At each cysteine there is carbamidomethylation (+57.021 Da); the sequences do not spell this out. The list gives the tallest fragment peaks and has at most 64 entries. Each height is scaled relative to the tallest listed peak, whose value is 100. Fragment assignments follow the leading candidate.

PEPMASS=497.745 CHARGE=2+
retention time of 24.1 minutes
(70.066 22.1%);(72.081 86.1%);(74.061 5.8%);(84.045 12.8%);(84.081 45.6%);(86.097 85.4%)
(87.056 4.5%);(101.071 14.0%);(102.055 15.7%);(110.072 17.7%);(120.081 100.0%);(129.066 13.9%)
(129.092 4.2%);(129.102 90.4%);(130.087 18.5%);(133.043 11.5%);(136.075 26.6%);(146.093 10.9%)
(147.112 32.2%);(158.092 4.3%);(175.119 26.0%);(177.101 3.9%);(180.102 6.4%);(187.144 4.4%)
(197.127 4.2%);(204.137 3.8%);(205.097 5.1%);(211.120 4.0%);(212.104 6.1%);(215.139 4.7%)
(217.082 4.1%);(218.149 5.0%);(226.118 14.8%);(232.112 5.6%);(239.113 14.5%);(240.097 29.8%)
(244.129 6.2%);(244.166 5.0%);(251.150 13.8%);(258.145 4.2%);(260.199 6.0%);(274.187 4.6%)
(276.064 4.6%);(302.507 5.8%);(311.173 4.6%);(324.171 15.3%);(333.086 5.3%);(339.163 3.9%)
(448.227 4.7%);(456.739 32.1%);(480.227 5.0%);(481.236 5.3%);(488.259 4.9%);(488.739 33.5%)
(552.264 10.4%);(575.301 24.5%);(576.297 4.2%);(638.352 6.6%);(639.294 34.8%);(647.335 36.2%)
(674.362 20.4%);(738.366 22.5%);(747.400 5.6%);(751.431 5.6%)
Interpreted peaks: [(72.081, "imm V"), (84.045, "imm Q-NH3"), (101.071, "a1"), (158.092, "y1-NH3"), (175.119, "y1"), (239.113, "b2-H2O"), (240.097, "b2-NH3"), (274.187, "y2"), (339.163, "b3-NH3"), (488.739, "prec-H2O²⁺"), (552.264, "y4"), (575.301, "y5-CH4SO"), (639.294, "y5"), (674.362, "y6-CH4SO"), (738.366, "y6")]
Peptide: QQVSM[Oxidation]MVR (low); QQVSMM[Oxidation]VR (low)
Too few site-determining ions to place the modification firmly.

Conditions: The sample is from Nasonia vitripennis. The peptides result from digestion with trypsin. Measurements were performed with Q Exactive HF as the instrument.